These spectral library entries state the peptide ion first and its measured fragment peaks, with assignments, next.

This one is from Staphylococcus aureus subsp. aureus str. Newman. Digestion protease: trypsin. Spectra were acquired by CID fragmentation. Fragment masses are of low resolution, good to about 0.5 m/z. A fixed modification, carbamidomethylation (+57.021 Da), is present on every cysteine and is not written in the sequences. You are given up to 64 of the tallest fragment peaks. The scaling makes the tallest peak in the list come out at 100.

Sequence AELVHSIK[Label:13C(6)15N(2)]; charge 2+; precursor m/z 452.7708
137.0 7 y1-H2O
155.0 12 y1
173.1 16 a2
185.1 7
201.0 27 b2
214.1 45
215.2 11
242.1 23
243.1 6
265.2 5
268.1 5 y2
314.1 18 b3
338.2 31 y3-NH3
341.2 8
343.4 11
352.7 41 y6^2+
355.0 28
385.2 6 a4
388.0 13
393.4 5
404.3 5
408.3 17
413.2 9 b4
415.3 5
416.4 5
417.3 19 y7^2+
428.0 5
429.5 40
430.4 7
431.9 5
434.4 51
435.3 11
436.5 5
437.5 7
438.3 10
440.6 18
443.4 85 prec-H2O^2+
444.4 7
446.3 6
492.3 35 y4
522.4 5
532.0 32
550.3 13 b5
562.4 38
563.5 13
572.5 5
590.4 6
591.4 46 y5
596.5 8
601.3 4
637.4 5 b6
643.6 5
661.5 100
662.5 45
663.5 8
675.4 7
676.3 11
677.3 14
680.4 12
703.5 15
704.5 84 y6
732.4 9 b7-H2O
750.4 10 b7
774.6 6
How sure: confident, 99%

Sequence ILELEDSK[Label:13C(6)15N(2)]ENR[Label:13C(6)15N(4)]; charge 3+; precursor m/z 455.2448
199.1 7 a2
227.2 6 b2
242.2 2
321.3 1
326.1 7 y5^2+
332.4 1
356.3 2
379.9 1
381.1 3
381.9 1
383.9 1
395.7 1
404.7 1
417.5 2
427.4 1
428.3 1
431.6 1
433.9 1
436.4 2
437.4 3
438.6 2
439.6 3
440.5 3
443.2 3
445.9 8
448.7 4
467.1 1
500.4 1
504.9 7 y8^2+
511.7 2
512.4 1
551.5 2
560.3 13 y9-H2O^2+
561.0 3
568.2 4
569.3 100 y9^2+
582.7 1
585.1 1
587.4 1
605.2 2
624.8 1
625.8 25 y10^2+
626.4 2
659.6 2
663.5 2
664.5 2
667.4 1
686.4 1
713.5 2
781.6 1
How sure: confident, 99%

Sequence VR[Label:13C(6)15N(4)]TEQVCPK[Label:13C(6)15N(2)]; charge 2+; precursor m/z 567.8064
234.1 2
252.1 4 y2
266.2 1
300.3 2
325.1 2
361.3 1
412.3 3 y3
421.3 1
431.2 1
432.3 2
439.3 2
440.3 2
459.4 2
466.5 1
467.5 1
490.4 3
494.1 2
496.4 2 b4
499.4 14
502.8 5
504.2 2
505.3 3
506.3 1
509.2 2
510.0 4
511.1 3
513.4 1
519.5 2
521.4 1
522.5 2
523.4 4
524.3 2
529.5 1
530.3 1
531.3 4
532.3 3
536.4 4
537.4 2
540.4 2
541.5 2
545.5 2
547.4 2
548.6 2
549.4 26
550.3 14
551.3 13
552.4 8
553.4 1
558.5 100 prec-H2O^2+
559.4 5
582.3 2
583.3 3
624.4 2 b5
695.5 2
723.4 5 b6
781.5 1
792.5 4
835.5 2
855.6 2
869.4 2
883.5 11 b7
884.5 3 b7 isotope
904.7 1
998.7 1
How sure: confident, 99%

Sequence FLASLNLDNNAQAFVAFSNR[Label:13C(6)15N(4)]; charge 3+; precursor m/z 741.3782
341.1 7
342.0 10
386.2 13 y3
429.1 10
430.0 11
463.2 9
514.3 11 b5-H2O
516.4 8
532.4 14 b5
533.3 69 y4
557.4 8
577.5 8
586.4 7 y5-H2O
587.4 41 b11^2+
603.4 14
604.3 72 y5
625.6 7
628.4 9 b6-H2O
634.0 7
642.4 9 b12-H2O^2+
651.3 26 b12^2+
670.5 10
678.4 10
684.5 9
686.8 100 b13^2+
687.4 9
694.5 9
699.7 21
700.7 34
703.4 42 y6
705.5 8
713.5 11
722.7 23
723.5 67 y13-H2O^2+
724.6 18
729.4 7
731.9 7
751.5 9 b14-H2O^2+
759.6 22 b7
760.5 61 b14^2+
772.3 9
788.7 13
801.4 17
809.9 62 b15^2+
810.6 8
836.8 14
845.6 86 b16^2+
850.5 30 y7
858.7 10
867.5 7
889.5 8
913.0 9
919.2 16 b17^2+
921.6 32 y8
940.6 7
962.5 15 b18^2+
968.5 8
981.6 8 y18^2+
1005.7 7
1018.9 9
1019.7 8 b19^2+
1049.7 10 y9
1102.8 10
1372.8 11 b13
How sure: confident, 99%

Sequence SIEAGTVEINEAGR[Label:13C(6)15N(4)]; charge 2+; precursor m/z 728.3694
242.1 4 y2
252.2 9
313.2 5 y3
330.2 6 b3
331.2 4
363.2 11
381.1 11
401.2 9 b4
402.2 4
422.3 4
440.2 8 b5-H2O
442.2 10 y4
473.2 9
494.3 4
523.2 12
541.3 12 b6-H2O
551.4 9
554.9 7 y11-H2O^2+
556.3 38 y5
559.4 8 b6
563.7 5
604.3 7
610.2 14
618.4 12
619.4 22 y12-H2O^2+
622.5 24
627.4 16
628.3 29 y12^2+
640.3 38 b7-H2O
658.4 10 b7
669.4 28 y6
697.7 5
710.6 26
719.3 48 prec-H2O^2+
769.4 13 b8-H2O
787.5 10 b8
797.8 14
798.5 100 y7
852.5 20
882.5 13 b9-H2O
897.5 47 y8
900.5 11 b9
905.2 6
962.4 4
983.5 32
996.5 4 b10-H2O
998.6 21 y9
1014.6 6 b10
1037.6 14 y10-H2O
1054.5 26
1055.7 40 y10
1057.7 5
1075.5 31
1108.6 13 y11-H2O
1125.6 17 b11-H2O
1126.7 23 y11
1143.7 4 b11
1196.6 5 b12-H2O
1203.9 3
1204.6 15
1214.6 5 b12
1237.8 5
1253.7 4 b13-H2O
1255.7 9 y12
How sure: confident, 99%

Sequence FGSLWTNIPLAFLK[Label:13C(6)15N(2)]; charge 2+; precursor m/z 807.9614
292.1 3 b3
359.3 7
377.3 7 a4
387.2 9 b4-H2O
405.3 5 b4
415.3 10 y3
470.2 4
486.4 7 y4
545.4 6
546.4 4
563.4 9 a5
573.4 12 b5-H2O
585.3 3
591.3 16 b5
605.8 4
653.6 7
662.3 3
674.3 9 b6-H2O
678.3 4
688.2 5
692.4 5 b6
695.6 11
696.6 100 y6
697.5 7 y6 isotope
705.0 4
734.7 5 y13^2+
740.6 3
743.5 4
758.9 3
771.5 8
772.8 5
780.8 3
789.8 18
790.6 10
792.9 5
796.3 3
798.5 4
799.3 8
876.5 6
884.5 14
901.6 9 b8-H2O
902.5 12 b8-NH3
916.3 3
919.6 22 b8
922.7 5
923.7 34 y8
924.7 6 y8 isotope
949.1 3
950.4 3
977.1 3
1023.8 8
1024.7 98 y9
1025.6 6 y9 isotope
1097.9 5
1182.8 3 b11-H2O
1192.8 12 y10-H2O
1200.8 8 b11
1210.1 10
1210.8 49 y10
1211.9 5 y10 isotope
1323.9 5 y11
1329.9 4 b12-H2O
1347.8 8 b12
1461.0 6
How sure: confident, 99%